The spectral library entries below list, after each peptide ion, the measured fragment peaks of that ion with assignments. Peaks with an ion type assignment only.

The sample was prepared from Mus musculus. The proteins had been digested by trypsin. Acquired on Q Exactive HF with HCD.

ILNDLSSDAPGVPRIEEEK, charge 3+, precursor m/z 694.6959
129.102 : 30 y1-H2O
130.086 : 24 y1-NH3
147.113 : 42 y1
173.128 : 11 internal-LS-CO
199.180 : 100 a2
201.123 : 17 internal-LS
227.175 : 49 b2
228.135 : 9 internal-LN
229.119 : 8 internal-DL
230.078 : 25 internal-ND
258.144 : 12 y2-H2O
276.156 : 15 y2
290.098 : 15 internal-SSD
341.219 : 8 b3
343.161 : 49 internal-LND
361.136 : 9 internal-SSDA
456.244 : 27 b4
577.315 : 38 y10^2
612.831 : 41 y11^2
670.350 : 11 y12^2
713.862 : 24 y13^2
757.378 : 66 y14^2
813.920 : 24 y15^2
871.426 : 14 y16^2
900.475 : 43 y7
919.946 : 11 y17-NH3^2
928.455 : 44 y17^2
984.995 : 9 y18^2
1153.622 : 68 y10
1224.660 : 14 y11
1513.739 : 8 y14
Estimated probability: 0.99